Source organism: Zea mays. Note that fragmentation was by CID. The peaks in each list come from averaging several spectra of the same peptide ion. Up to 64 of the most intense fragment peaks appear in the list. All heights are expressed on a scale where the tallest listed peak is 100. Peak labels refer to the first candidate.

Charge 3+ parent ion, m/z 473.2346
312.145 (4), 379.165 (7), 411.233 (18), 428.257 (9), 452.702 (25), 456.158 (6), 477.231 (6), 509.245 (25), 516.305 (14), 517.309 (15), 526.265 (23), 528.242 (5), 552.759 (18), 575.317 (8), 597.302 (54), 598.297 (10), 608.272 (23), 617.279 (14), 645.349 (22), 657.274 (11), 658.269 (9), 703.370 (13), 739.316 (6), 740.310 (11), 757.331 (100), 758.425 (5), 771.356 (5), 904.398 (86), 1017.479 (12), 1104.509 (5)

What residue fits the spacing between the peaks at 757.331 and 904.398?
Gap of 147.067 observed, consistent with residue mass 147.068 for phenylalanine (F).

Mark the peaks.
526.27 y4, 597.30 y5 +A, 757.33 y6 +C[+57.0215], 379.17 y6++, 904.40 y7 +F, 452.70 y7++, 1017.48 y8 +L, 509.25 y8++, 1104.51 y9 +S, 552.76 y9++, 617.28 y10++ +E, 739.32 y6-H2O, 740.31 y6-NH3, 608.27 y10-H2O++, 477.23 ESLF internal, 598.30 y5 M+1

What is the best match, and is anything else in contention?
ALESLFC[+57.0215]ADHVR
Confidence: confident, 99%
Lower-ranked matches: none

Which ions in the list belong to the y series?
y4, y5, y6, y7, y8, y9 and y10.